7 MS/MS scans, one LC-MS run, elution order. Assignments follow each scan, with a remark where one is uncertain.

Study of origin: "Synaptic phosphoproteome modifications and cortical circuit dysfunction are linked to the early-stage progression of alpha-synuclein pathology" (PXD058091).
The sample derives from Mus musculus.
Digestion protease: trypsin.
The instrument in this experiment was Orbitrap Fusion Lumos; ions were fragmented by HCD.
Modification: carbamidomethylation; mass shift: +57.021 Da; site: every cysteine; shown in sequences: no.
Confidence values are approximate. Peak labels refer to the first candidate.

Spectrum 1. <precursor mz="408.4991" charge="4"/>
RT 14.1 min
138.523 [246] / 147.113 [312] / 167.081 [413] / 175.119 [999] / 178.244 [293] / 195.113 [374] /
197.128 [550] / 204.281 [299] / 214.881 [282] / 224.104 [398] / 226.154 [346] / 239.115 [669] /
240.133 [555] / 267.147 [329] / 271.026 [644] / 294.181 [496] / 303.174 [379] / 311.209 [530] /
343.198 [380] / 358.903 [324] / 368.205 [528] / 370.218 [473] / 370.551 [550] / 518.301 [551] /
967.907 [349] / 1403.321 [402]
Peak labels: nothing assigned
Likeliest peptide: no confident match
Measured neutral mass: 1629.967 Da

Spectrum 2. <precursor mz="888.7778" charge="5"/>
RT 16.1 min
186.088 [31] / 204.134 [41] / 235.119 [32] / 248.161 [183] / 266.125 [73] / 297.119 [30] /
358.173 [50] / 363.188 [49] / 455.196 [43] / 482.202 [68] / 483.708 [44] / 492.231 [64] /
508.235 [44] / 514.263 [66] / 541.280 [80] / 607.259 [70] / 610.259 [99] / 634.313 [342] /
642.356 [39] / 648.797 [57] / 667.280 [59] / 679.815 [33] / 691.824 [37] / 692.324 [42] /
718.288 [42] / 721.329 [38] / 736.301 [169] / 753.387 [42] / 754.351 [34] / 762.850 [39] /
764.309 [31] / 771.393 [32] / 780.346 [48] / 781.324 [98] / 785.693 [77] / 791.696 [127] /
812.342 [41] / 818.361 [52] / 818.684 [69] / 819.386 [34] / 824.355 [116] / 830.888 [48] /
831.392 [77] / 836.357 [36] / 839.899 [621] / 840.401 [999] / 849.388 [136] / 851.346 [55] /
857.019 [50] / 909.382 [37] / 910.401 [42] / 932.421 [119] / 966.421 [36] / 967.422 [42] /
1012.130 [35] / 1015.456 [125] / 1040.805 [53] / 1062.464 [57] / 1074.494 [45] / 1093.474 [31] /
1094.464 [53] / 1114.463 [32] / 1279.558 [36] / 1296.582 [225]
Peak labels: 204.134 y2 | 1062.464 y9 | 1296.582 y11 | 648.797 y11++ | 840.401 y23+++ | 266.125 b2 | 482.202 b4 | 610.259 b5 | 667.280 b6 | 781.324 b7 | 909.382 b8 | 455.196 b8++ | 483.708 b9++ | 1094.464 b10 | 1279.558 y11-NH3 | 297.119 b5-NH3++ | 721.329 int. PHTEQQ
Likeliest peptide: HQSEQGNQGQES[+79.9663]DSEAEGEDKAAGSKEHIPHTEQQDQEGK
Estimated confidence: 30%
Lower-ranked matches: HQSEQGNQGQESDSEAEGEDKAAGS[+79.9663]KEHIPHTEQQDQEGK, probability 30%; HQSEQGNQGQESDS[+79.9663]EAEGEDKAAGSKEHIPHTEQQDQEGK, probability 30%
Source protein: SPARC-like protein 1 (Sparcl1, P70663) | Measured neutral mass: 4438.853 Da

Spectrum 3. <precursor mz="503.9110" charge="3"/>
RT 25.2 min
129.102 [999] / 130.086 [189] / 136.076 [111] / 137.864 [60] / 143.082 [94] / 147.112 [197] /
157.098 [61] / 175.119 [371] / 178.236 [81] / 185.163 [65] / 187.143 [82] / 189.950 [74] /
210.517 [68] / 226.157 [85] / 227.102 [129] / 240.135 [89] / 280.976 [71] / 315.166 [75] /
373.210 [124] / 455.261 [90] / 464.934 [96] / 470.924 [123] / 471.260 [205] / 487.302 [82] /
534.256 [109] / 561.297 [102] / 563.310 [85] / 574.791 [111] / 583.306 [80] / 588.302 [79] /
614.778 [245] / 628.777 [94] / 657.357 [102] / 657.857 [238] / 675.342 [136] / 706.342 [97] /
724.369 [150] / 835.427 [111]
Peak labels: nothing assigned
Likeliest peptide: no confident match
Measured neutral mass: 1508.711 Da

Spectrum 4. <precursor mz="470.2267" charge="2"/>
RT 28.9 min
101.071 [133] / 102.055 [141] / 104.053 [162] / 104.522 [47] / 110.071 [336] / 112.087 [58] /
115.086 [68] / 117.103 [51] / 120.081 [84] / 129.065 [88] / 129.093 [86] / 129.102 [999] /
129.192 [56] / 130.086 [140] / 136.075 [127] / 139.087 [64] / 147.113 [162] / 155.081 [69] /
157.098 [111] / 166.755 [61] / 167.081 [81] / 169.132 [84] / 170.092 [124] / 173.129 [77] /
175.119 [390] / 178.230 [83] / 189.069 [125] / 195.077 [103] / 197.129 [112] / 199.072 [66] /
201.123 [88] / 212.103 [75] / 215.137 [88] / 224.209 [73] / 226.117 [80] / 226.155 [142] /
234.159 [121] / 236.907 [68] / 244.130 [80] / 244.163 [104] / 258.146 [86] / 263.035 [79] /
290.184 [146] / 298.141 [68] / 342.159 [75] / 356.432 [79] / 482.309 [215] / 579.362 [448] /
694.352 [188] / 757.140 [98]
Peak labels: nothing assigned
Likeliest peptide: unknown
Measured neutral mass: 938.439 Da

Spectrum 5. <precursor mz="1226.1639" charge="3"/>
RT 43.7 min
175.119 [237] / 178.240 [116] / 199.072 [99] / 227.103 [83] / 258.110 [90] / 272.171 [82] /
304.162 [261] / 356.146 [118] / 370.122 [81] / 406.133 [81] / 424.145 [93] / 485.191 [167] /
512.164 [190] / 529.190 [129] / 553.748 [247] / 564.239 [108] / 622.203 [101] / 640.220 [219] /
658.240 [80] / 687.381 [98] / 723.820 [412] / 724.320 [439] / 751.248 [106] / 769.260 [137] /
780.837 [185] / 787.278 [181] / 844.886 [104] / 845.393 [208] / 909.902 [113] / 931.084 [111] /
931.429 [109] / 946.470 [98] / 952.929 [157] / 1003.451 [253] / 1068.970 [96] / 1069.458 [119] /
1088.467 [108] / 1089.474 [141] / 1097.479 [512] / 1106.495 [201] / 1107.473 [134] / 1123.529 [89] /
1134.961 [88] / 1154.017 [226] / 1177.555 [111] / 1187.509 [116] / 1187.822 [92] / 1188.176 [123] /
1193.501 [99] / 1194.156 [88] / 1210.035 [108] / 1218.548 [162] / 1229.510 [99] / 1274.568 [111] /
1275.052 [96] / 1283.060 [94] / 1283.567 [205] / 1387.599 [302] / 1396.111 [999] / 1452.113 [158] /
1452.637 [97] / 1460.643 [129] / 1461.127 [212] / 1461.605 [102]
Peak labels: nothing assigned
Likeliest peptide: unidentified
Measured neutral mass: 3675.470 Da

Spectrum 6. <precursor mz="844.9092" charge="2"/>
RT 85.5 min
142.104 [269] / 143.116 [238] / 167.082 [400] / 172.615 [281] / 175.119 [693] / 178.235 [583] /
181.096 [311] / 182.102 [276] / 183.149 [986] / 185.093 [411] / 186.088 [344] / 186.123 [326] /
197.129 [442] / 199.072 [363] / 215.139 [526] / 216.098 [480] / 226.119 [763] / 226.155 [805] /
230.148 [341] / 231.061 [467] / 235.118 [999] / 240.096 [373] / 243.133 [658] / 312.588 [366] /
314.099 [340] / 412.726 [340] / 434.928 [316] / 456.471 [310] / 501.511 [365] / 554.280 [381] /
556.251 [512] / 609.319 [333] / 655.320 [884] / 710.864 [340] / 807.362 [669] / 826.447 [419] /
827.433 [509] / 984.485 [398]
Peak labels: nothing assigned
Likeliest peptide: unassigned
Measured neutral mass: 1687.804 Da

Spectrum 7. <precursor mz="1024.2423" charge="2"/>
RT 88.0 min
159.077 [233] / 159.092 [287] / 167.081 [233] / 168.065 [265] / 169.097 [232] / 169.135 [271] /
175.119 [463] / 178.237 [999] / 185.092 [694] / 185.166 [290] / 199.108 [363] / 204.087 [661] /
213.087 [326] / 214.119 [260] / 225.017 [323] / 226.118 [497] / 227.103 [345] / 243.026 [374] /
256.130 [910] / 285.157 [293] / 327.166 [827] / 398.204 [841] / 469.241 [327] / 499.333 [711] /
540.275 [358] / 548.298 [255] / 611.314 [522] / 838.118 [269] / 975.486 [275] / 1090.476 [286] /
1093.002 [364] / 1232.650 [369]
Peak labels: nothing assigned
Likeliest peptide: no peptide assigned
Measured neutral mass: 2046.470 Da